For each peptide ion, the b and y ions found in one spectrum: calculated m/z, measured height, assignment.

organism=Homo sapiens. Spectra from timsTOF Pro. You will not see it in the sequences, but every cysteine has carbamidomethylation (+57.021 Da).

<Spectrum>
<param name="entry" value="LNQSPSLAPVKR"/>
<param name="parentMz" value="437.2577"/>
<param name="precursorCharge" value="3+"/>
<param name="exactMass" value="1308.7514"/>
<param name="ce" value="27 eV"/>
<moz>303.214 356.193 385.748 402.282 434.274 443.225 477.790 499.335 570.372 627.310 683.456 740.394 770.488 867.541 954.573</moz>
<ab>199 132 137 111 225 88 255 999 157 79 290 137 515 290 213</ab>
<label>"y2" "b3" "y7^2+" "y3" "y8^2+" "b4" "y9^2+" "y4" "y5" "b6" "y6" "b7" "y7" "y8" "y9"</label>
</Spectrum>

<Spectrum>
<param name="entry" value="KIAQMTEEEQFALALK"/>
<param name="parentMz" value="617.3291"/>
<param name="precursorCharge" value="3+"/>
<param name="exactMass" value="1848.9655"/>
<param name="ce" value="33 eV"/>
<moz>313.223 331.234 441.282 444.318 460.266 515.355 662.424 673.370 705.353 790.482 802.413 1060.498</moz>
<ab>810 999 648 837 837 936 585 639 621 630 180 549</ab>
<label>"b3" "y3" "b4" "y4" "y8^2+" "y5" "y6" "b6" "y12^2+" "y7" "b7" "b9"</label>
</Spectrum>

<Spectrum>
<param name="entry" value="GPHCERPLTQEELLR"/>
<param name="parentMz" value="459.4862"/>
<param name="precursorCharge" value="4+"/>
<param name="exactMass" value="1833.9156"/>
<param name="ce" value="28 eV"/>
<moz>288.203 292.140 401.287 452.171 474.229 524.753 530.330 588.783 653.304 659.372 717.825 737.315 772.398 947.452</moz>
<ab>400 629 999 377 762 577 429 407 851 503 637 355 414 252</ab>
<label>"y2" "b3" "y3" "b4" "b8^2+" "b9^2+" "y4" "b10^2+" "b11^2+" "y5" "b12^2+" "b6" "y12^2+" "b8"</label>
</Spectrum>

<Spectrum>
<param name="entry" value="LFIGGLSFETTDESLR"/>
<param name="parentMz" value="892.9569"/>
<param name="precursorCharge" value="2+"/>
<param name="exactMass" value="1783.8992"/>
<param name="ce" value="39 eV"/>
<moz>261.160 288.203 374.244 375.235 431.265 488.287 504.278 601.371 619.305 688.403 720.352 821.400 835.471 950.443 964.514 1065.562 1097.511 1184.543 1297.627 1354.649 1411.670 1524.754 1610.795</moz>
<ab>296 162 641 358 96 487 433 924 695 508 425 791 296 737 270 166 549 999 225 37 246 191 183</ab>
<label>"b2" "y2" "b3" "y3" "b4" "b5" "y4" "b6" "y5" "b7" "y6" "y7" "b8" "y8" "b9" "b10" "y9" "y10" "y11" "y12" "y13" "y14" "b15"</label>
</Spectrum>

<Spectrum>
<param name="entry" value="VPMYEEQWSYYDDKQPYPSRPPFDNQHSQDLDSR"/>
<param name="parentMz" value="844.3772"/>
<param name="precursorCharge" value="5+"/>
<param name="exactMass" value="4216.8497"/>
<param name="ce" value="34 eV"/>
<moz>262.151 490.262 491.232 600.274 605.289 733.348 820.380 828.374 877.376 981.914 998.467 1079.999 1128.525</moz>
<ab>684 830 430 999 261 369 438 561 353 868 569 584 446</ab>
<label>"y2" "y4" "b4" "y10^2+" "y5" "y6" "y7" "y14^2+" "b7" "b15^2+" "y17^2+" "y18^2+" "y19^2+"</label>
</Spectrum>

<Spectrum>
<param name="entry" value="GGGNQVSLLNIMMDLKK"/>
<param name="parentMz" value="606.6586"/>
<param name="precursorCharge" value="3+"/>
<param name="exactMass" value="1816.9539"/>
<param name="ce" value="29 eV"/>
<moz>275.208 286.115 496.767 503.319 513.242 553.309 600.274 634.359 653.367 713.358 765.400 878.484 940.485 992.527 1105.611 1305.727 1532.854</moz>
<ab>705 731 999 624 348 839 562 651 80 580 187 134 544 419 651 134 80</ab>
<label>"y2" "b4" "y8^2+" "y4" "b6" "y9^2+" "b7" "y5" "y11^2+" "b8" "y6" "y7" "b10" "y8" "y9" "y11" "y13"</label>
</Spectrum>

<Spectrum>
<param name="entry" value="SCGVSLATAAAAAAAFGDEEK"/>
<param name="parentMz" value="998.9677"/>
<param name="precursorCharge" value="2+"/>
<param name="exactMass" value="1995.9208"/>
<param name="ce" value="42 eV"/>
<moz>248.070 276.155 305.091 404.160 577.246 675.313 724.315 795.352 866.389 918.435 937.426 1008.463 1060.509 1079.500 1131.546 1150.537 1202.583 1221.575 1322.622</moz>
<ab>669 479 999 314 603 537 561 413 165 479 991 363 83 503 471 553 396 751 330</ab>
<label>"b2" "y2" "b3" "b4" "y5" "b7" "y6" "y7" "y8" "b10" "y9" "y10" "b12" "y11" "b13" "y12" "b14" "y13" "y14"</label>
</Spectrum>

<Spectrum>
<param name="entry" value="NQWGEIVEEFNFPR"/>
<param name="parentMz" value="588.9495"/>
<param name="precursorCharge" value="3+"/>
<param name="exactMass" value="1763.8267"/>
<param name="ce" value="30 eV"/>
<moz>243.109 272.172 419.240 429.188 486.210 533.283 615.252 680.352 728.336 809.394 827.405 938.437 956.447 1037.505</moz>
<ab>698 999 543 632 485 382 551 551 529 294 404 478 507 419</ab>
<label>"b2" "y2" "y3" "b3" "b4" "y4" "b5" "y5" "b6" "y6" "b7" "y7" "b8" "y8"</label>
</Spectrum>

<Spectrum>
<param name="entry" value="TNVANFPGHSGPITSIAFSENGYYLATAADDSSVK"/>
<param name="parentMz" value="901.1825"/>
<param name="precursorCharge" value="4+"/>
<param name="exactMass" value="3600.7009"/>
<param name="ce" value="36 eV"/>
<moz>216.098 315.166 333.213 386.203 420.245 500.246 535.272 620.806 646.823 647.315 650.299 702.338 721.336 740.863 744.367 792.373 797.405 832.923 893.421 895.908 906.457 938.448 949.973 964.458 969.442 1014.495 1025.480 1061.502 1077.542 1181.559 1263.090 1292.638 1319.632</moz>
<ab>571 315 503 526 969 488 541 496 616 616 511 443 819 571 346 398 346 488 646 526 999 668 135 623 841 661 330 68 360 368 278 143 300</ab>
<label>"b2" "b3" "y3" "b4" "y4" "b5" "y5" "y12^2+" "b13^2+" "b6" "y6" "y13^2+" "y7" "b15^2+" "b7" "y8" "b16^2+" "b17^2+" "y9" "y17^2+" "b18^2+" "b9" "b19^2+" "y10" "y18^2+" "b20^2+" "b10" "y20^2+" "y11" "b23^2+" "b24^2+" "b13" "b25^2+"</label>
</Spectrum>

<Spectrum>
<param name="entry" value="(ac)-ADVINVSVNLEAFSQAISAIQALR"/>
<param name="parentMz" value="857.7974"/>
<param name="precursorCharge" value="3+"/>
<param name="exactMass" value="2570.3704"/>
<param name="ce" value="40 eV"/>
<moz>328.150 359.240 654.346 671.420 758.452 871.536 954.489</moz>
<ab>412 721 515 391 546 433 999</ab>
<label>"b3" "y3" "b6" "y6" "y7" "y8" "b9"</label>
</Spectrum>

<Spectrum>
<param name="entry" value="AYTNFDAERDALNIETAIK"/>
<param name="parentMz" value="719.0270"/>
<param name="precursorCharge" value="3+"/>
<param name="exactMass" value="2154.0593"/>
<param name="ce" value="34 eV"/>
<moz>235.108 260.197 336.155 432.282 450.198 627.773 674.408 686.875 722.394 779.907 788.451 853.441 901.535 910.463 960.987 1042.518 1087.599</moz>
<ab>677 879 577 409 389 456 442 711 416 617 161 362 449 845 999 577 590</ab>
<label>"b2" "y2" "b3" "y4" "b4" "b11^2+" "y6" "y12^2+" "y13^2+" "y14^2+" "y7" "y15^2+" "y8" "y16^2+" "y17^2+" "y18^2+" "y10"</label>
</Spectrum>